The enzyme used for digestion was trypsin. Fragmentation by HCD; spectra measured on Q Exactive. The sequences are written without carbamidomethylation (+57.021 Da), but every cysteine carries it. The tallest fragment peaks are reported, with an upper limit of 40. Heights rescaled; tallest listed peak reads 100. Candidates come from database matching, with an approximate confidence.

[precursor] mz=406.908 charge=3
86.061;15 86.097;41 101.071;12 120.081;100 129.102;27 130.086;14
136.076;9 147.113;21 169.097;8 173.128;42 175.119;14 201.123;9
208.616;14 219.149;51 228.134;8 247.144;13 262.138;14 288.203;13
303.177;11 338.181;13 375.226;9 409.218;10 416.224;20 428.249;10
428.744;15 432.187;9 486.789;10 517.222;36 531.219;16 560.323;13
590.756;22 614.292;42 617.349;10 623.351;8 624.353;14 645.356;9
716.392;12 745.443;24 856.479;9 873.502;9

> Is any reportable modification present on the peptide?
The answer is no.

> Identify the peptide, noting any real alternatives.
VFVQKEILDK
P(correct): 99%
Other candidates: nothing close

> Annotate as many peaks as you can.
imm F (120.081) | a2 (219.149) | imm L/I (86.097) | y1-H2O (129.102) | y6 (745.443) | y1 (147.113) | y7-NH3^2+ (428.744) | y1-NH3 (130.086) | y2 (262.138) | y9^2+ (560.323) | b2 (247.144) | imm Q (101.071) | y7-H2O^2+ (428.249) | y8^2+ (486.789) | y5 (617.349) | y7 (873.502) | y7-NH3 (856.479) | y3 (375.226) | internal VQ (228.134)

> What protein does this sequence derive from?
4-trimethylaminobutyraldehyde dehydrogenase (ALDH9A1, P49189), residues 294 to 303.

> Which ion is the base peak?
That peak, m/z 120.081, is imm F: the immonium ion of phenylalanine.

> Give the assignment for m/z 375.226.
At m/z 375.226: y3, corresponding to the last 3 residues (LDK), charge 1+.

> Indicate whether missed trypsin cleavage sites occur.
Missed sites: 1, after K5.